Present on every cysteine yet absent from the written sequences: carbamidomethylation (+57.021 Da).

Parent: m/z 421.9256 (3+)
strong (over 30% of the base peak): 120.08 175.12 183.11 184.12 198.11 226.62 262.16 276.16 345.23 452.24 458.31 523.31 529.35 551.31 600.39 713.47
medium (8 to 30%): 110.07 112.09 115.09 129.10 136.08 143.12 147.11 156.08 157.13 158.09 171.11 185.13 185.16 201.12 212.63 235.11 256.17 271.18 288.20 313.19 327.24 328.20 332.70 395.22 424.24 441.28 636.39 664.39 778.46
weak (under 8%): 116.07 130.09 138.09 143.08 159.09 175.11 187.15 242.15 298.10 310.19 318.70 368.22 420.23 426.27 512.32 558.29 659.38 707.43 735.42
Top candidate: RTHGVLAALGLR [0.99]
Modifications: none
Chemical formula: C55H98N20O14
Calculated monoisotopic mass: 1262.7571 Da
Share of listed intensity explained: 72%
Bond coverage: 9 of 11
Peaks accounted for: 175.12 [y(1)] | 288.20 [y(2)] | 345.23 [y(3)] | 458.31 [y(4)] | 529.35 [y(5)] | 600.39 [y(6)] | 713.47 [y(7)] | 395.22 [b(3)] | 198.11 [b(3)^2] | 452.24 [b(4)] | 226.62 [b(4)^2] | 551.31 [b(5)] | 276.16 [b(5)^2] | 664.39 [b(6)] | 332.70 [b(6)^2] | 735.42 [b(7)] | 368.22 [b(7)^2] | 158.09 [y(1)-NH3] | 271.18 [y(2)-NH3] | 328.20 [y(3)-NH3] | 441.28 [y(4)-NH3] | 512.32 [y(5)-NH3] | 424.24 [a(4)] | 523.31 [a(5)] | 707.43 [a(7)] | 115.09 [int(AA-CO)] | 143.08 [int(AA)] | 143.12 [int(LG-CO)] | 157.13 [int(LA-CO)] | 171.11 [int(LG)] | 185.13 [int(LA)] | 242.15 [int(ALG)] | 256.17 [int(LAA)] | 313.19 [int(AALG)] | 110.07 [immonium H] | 112.09 [immonium R-NH3]

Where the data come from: The material is from Neurospora crassa. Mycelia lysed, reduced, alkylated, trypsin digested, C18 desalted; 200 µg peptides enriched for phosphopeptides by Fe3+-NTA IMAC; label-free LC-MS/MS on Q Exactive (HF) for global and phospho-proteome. Recorded for this sample: strain: FGSC 2489; genotype: wild type; medium: Vogel's salts, pre-grown on 2% sucrose; treatment: D-xylose; dose: 2 mM; time: 2 minute. Proteins were subjected to digestion with trypsin.